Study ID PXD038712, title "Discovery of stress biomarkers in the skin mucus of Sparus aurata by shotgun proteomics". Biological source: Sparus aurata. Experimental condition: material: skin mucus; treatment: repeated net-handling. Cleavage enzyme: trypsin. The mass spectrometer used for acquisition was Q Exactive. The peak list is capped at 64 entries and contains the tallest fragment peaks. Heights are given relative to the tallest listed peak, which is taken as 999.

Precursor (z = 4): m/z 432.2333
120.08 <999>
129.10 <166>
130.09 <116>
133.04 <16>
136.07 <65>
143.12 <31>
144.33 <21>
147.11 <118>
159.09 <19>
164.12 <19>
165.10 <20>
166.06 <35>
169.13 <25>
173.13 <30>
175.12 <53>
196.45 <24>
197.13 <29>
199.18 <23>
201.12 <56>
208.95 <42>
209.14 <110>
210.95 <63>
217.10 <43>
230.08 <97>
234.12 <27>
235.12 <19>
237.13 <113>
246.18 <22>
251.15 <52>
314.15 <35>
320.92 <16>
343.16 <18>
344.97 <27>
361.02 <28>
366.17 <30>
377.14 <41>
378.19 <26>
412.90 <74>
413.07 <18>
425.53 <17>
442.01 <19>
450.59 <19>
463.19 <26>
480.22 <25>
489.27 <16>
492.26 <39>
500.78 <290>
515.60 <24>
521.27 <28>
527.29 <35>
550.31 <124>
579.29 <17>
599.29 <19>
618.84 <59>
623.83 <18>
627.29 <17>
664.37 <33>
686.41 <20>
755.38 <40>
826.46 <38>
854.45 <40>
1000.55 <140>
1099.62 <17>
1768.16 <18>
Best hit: FNDIHVPVRLEC[Carbamidomethyl]VK (confidence 90%)
Modifications: carbamidomethylation on C12 | Molecular formula: C77H124N22O21S | Calculated monoisotopic mass: 1724.9032 Da | Precursor error: +0.5 ppm | Matched intensity: 73% | Cleavages seen: 6 of 13 | Measured neutral mass: 1724.904 Da | Stretches of unproven order: F1-D3, P7-C12
Identified fragments:
* 147.11 = y1
* 246.18 = y2
* 1000.55 = y8
* 500.78 = y8++
* 1099.62 = y9
* 550.31 = y9++
* 618.84 = y10++
* 412.90 = y10+++
* 450.59 = y11+++
* 377.14 = b3
* 627.29 = b5
* 314.15 = b5++
* 129.10 = y1-H2O
* 130.09 = y1-NH3
* 234.12 = a2
* 599.29 = a5
* 169.13 = int VP-CO
* 197.13 = int VP
* 209.14 = int HV-CO
* 230.08 = int ND
* 237.13 = int HV
* 251.15 = int IH
* 343.16 = int NDI
* 366.17 = int DIH
* 480.22 = int NDIH
* 755.38 = int PVRLEC[Carbamidomethyl]
* 120.08 = imm. F
* 133.04 = imm. C(cam)